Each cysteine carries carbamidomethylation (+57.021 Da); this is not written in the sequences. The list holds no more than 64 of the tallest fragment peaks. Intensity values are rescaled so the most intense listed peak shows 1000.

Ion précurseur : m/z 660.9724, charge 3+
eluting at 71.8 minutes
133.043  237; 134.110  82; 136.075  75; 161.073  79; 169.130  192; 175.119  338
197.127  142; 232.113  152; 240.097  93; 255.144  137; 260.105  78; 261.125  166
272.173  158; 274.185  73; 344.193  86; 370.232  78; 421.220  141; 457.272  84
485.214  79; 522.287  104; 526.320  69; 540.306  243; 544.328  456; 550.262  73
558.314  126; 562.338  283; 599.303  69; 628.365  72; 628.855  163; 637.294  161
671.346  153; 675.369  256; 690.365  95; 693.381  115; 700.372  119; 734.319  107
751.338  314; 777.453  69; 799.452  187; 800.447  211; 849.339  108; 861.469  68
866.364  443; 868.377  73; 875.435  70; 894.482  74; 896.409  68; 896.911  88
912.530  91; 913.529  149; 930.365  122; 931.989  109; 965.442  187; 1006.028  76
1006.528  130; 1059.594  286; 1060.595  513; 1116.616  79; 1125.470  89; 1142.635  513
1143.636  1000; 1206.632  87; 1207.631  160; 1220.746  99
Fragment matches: y1 = 175.12 | y3 = 485.21 | y7 = 930.37 | b5 = 562.34 | b6 = 693.38 | y3-CH4SO = 421.22 | y4-CH4SO = 550.26 | y5-CH4SO = 637.29 | y6-CH4SO = 751.34 | y7-CH4SO = 866.36 | y9-CH4SO = 1125.47 | b5-H2O = 544.33 | b6-H2O = 675.37 | imm. C(cam) = 133.04 | imm. Y = 136.08
Hits:
1. [Dimethyl:2H(4)]-VLESTMVCVDNSEYM[Oxidation]R, probability 0.40
Neutral mass: 1979.895 Da

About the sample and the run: Source organism: Mus musculus. The study asks which neuronal proteins are proteolytically processed during glutamate-induced excitotoxicity, using N-terminomics (TAILS) on cultured mouse cortical neurons. Untreated neurons and neurons treated with 100 µM glutamate, with or without 20 µM calpeptin, for 30 or 240 min were differentially dimethyl-labelled and combined 1:1, in three biological replicates. These runs appear to be fractions of a calpeptin plus glutamate, 240 min, replicate 3 mix. Proteins were subjected to digestion with trypsin. MS instrument: LTQ Orbitrap | fragmentation: HCD.